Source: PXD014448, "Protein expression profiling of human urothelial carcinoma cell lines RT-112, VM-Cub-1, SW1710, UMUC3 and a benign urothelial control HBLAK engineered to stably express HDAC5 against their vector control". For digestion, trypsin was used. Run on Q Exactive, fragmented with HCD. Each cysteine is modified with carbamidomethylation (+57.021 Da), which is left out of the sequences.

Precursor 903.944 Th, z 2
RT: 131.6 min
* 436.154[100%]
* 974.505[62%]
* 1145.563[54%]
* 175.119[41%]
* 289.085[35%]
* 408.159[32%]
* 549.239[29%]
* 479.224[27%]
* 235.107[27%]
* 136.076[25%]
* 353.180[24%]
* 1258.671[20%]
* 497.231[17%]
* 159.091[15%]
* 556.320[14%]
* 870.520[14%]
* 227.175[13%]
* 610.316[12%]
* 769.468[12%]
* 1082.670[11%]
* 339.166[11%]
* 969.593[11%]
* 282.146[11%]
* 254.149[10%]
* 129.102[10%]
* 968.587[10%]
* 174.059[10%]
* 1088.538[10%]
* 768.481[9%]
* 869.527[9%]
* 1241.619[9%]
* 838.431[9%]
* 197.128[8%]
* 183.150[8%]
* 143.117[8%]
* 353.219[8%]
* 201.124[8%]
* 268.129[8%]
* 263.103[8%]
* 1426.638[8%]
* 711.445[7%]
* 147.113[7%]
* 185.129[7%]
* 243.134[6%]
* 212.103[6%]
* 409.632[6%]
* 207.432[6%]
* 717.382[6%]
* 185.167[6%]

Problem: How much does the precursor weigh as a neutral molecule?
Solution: (m/z − 1.00728) × 2 = 1805.873 Da.

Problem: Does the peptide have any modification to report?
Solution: Yes, it is modified: acetylation on the N-terminus.

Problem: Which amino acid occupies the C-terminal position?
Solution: R (arginine).

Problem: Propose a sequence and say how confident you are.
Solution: [+42.0106]-MDFLLGNPFSSPVGQR
Certainty: secure, 99%

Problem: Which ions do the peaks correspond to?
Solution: b3 436.154, y9 974.505, y11 1145.563, y1 175.119, b2 289.085, a3 408.159, b4 549.239, internal FS 235.107, y5 556.320, internal LL 227.175, internal PVG 254.149, b1 174.059, y12-17 1241.619, internal PV 197.128, internal DF 263.103, internal NP 212.103

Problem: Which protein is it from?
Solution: Target of Myb1 membrane trafficking protein (TOM1, O60784), residues 1 to 16.

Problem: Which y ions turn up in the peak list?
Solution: y1, y5, y9 and y11.